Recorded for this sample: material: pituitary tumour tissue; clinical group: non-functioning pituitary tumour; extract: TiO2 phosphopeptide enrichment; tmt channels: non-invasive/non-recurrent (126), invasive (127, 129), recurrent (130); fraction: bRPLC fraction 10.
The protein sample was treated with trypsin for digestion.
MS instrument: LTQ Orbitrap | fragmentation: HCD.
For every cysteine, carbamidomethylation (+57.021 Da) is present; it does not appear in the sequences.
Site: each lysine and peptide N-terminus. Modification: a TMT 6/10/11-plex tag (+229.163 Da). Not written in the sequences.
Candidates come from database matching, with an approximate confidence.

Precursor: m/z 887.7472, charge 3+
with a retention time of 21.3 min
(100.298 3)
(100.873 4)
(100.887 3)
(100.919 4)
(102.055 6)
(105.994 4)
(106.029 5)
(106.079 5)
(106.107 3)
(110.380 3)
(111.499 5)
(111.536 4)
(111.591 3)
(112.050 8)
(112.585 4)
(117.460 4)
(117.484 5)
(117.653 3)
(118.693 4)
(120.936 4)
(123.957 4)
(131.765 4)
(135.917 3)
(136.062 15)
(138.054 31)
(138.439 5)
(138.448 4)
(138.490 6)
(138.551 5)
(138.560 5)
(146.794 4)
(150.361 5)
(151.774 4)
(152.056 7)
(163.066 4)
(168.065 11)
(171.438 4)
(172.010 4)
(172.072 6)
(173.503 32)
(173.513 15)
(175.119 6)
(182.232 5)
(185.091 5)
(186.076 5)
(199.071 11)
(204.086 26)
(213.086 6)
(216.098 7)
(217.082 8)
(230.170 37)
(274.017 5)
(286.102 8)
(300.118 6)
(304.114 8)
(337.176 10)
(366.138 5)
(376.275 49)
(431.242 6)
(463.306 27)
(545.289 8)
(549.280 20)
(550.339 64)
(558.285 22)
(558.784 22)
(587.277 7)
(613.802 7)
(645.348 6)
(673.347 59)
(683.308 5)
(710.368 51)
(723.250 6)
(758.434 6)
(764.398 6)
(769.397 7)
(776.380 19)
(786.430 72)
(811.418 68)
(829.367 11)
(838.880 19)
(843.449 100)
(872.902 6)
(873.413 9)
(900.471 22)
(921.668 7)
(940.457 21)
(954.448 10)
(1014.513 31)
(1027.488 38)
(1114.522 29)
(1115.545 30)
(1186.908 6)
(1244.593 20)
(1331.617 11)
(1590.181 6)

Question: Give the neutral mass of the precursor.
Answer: Computed: 2660.220 Da. Method: (m/z − 1.00728) × 3.

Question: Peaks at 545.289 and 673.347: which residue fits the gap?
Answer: The spacing comes out at 128.058. That corresponds to glutamine (Q), residue mass 128.059.

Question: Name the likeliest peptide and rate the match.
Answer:
#1 NSNQLGGNTESSESSETCSSK (prob. 0.99)

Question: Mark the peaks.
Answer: 102.055 imm. E; 172.072 GN internal; 199.071 ES-H2O internal; 216.098 NT internal; 217.082 ES internal; 230.170 intact tag; 286.102 ESS-H2O internal; 304.114 ESS internal; 376.275 y_1; 431.242 b_2; 463.306 y_2; 545.289 b_3; 550.339 y_3; 645.348 a_4; 673.347 b_4; 710.368 y_4; 758.434 a_5; 769.397 b_5-NH3; 786.430 b_5; 811.418 y_5; 843.449 b_6; 900.471 b_7; 940.457 y_6; 1014.513 b_8; 1027.488 y_7; 1114.522 y_8; 1244.593 b_10

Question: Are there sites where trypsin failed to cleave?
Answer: Missed sites: 0.